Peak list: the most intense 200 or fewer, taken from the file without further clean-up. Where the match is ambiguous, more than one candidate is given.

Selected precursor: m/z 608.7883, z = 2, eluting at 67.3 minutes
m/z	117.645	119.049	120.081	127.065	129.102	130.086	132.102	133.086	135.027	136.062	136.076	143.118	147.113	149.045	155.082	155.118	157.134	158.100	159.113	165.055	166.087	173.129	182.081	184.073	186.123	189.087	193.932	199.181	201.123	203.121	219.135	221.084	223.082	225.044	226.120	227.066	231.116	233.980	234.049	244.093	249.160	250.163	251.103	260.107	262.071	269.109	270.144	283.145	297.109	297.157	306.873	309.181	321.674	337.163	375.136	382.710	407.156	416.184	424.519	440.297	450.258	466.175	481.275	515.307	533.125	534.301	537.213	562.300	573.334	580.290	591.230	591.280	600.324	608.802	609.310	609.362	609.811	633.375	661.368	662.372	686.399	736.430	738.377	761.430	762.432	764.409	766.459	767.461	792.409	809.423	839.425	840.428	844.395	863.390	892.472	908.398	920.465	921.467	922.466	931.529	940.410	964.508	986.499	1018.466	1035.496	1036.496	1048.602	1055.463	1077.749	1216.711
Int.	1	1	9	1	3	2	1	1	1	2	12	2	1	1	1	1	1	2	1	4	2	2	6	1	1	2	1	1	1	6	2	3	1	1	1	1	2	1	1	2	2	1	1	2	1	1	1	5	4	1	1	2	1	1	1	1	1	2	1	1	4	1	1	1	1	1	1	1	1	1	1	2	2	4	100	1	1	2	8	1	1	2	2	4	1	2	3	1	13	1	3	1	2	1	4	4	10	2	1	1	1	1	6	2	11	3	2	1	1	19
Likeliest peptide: YLREVMQDY (prob. 99%)
Elemental formula: C54H81N13O17S; Precursor error: +2.2 ppm; Explained intensity: 24%; Bonds covered: 5 of 8; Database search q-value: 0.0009; Protein match: Condensin-2 complex subunit D3 (NCAPD3, P42695)
Marked peaks: 792.409 = b(6) | 136.076 = Imm-Y | 1035.496 = b(8) | 920.465 = b(7) | 661.368 = b(5) | 182.081 = y(1) | 892.472 = a(7) | 297.109 = y(2) | 1036.496 = b(8)+i | 633.375 = a(5) | 249.160 = a(2) | 1018.466 = b(8)-NH3 | 764.409 = a(6) | 921.467 = b(7)+i | 562.300 = b(4) | 407.156 = y(3)-H2O | 375.136 = internal-MQD | 534.301 = a(4) | 662.372 = b(5)+i | 922.466 = b(7)+2i | 250.163 = a(2)+i

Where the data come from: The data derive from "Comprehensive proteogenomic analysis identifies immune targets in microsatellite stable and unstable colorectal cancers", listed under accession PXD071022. The sample analysed here came from Homo sapiens. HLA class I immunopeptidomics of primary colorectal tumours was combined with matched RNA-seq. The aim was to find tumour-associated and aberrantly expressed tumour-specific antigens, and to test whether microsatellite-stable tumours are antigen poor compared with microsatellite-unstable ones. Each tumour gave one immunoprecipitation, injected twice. Conditions of this sample: material: primary tumor tissue (colon); clinical group: colorectal adenocarcinoma; extract: HLA class I peptides (W6/32 immunoprecipitation). Protease: none. Acquisition was done on Orbitrap Ascend.